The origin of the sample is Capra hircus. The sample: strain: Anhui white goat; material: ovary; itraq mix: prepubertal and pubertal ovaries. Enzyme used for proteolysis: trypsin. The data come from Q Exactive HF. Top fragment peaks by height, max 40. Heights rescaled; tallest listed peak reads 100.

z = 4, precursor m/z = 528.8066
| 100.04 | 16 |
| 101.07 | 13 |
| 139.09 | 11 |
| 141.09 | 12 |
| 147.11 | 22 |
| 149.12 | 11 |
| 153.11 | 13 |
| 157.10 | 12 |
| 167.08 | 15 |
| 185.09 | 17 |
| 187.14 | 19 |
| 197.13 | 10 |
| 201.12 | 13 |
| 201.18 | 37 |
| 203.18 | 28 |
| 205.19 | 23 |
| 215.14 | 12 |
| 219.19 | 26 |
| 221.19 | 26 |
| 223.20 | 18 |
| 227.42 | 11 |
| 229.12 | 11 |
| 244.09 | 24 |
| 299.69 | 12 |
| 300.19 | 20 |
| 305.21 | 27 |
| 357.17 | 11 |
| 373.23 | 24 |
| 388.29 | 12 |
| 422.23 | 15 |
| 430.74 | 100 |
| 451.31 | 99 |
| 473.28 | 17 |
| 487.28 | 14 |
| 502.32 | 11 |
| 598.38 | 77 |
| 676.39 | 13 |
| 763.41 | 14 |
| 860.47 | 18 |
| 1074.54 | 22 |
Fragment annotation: b1 (100.04); Q immonium (101.07); y2^2 (299.69); tag ion (305.21); int. QDI (357.17); y1 (451.31); y2 (598.38); int. K(+304.21)QD (676.39); int. PSK(+304.21)QD (860.47); b7 (1074.54)
Putative IDs: {"(+42.01)-GDPSK(+304.21)QDILTIFK(+304.21)": 0.90}
Chemical formula: C82[13C]14H158N22[15N]2O28; Theoretical neutral mass: 2111.2088 Da; Precursor error: -5.4 ppm; Cleavages seen: 4 of 12; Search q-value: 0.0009; Neutral mass: 2111.197 Da